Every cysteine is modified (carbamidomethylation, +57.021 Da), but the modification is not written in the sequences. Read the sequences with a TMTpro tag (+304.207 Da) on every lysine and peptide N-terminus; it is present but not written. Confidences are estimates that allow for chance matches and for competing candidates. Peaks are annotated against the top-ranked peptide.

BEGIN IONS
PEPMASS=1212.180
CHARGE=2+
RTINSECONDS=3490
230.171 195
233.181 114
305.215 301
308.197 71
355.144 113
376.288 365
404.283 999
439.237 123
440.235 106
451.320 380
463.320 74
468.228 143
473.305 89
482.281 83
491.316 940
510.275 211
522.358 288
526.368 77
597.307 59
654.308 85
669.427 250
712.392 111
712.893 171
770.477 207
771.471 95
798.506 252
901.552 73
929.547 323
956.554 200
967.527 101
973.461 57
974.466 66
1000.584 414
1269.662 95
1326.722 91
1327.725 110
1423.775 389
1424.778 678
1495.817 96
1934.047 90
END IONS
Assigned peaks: 451.320 (y1) | 522.358 (y2) | 669.427 (y3) | 770.477 (y4) | 956.554 (y5) | 1326.722 (y8) | 1423.775 (y9) | 712.392 (y9^2) | 404.283 (b1) | 491.316 (b2) | 798.506 (b5) | 929.547 (b6) | 1000.584 (b7) | 473.305 (b2-H2O) | 376.288 (a1) | 463.320 (a2) | 901.552 (a6) | 308.197 (int(PPL)) | 355.144 (int(PPC)) | 439.237 (int(PPLM)) | 468.228 (int(PPCI)) | 510.275 (int(PPLMA)) | 654.308 (int(PPCIW)) | 305.215 (whole tag) | 712.893 (y9^2 iso1) | 1327.725 (y8 iso1)
Best match: VSPPLMAPPCIWTFAK - 99%
Calculated monoisotopic mass: 2422.3402 Da | Matched intensity: 78% | Bonds covered: 11 of 15 | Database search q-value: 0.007 | Taxon: Homo sapiens | Neutral mass: 2422.345 Da | Residues the ladder does not order: P3-L5, P9-I11

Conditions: Sample from Homo sapiens. The sample: material: cells; health: childhood B cell precursor acute lymphoblastic leukemia; extract: soluble protein after heat treatment; fraction: 56. The proteins were cleaved with trypsin. Run on Q Exactive HF, fragmented with HCD.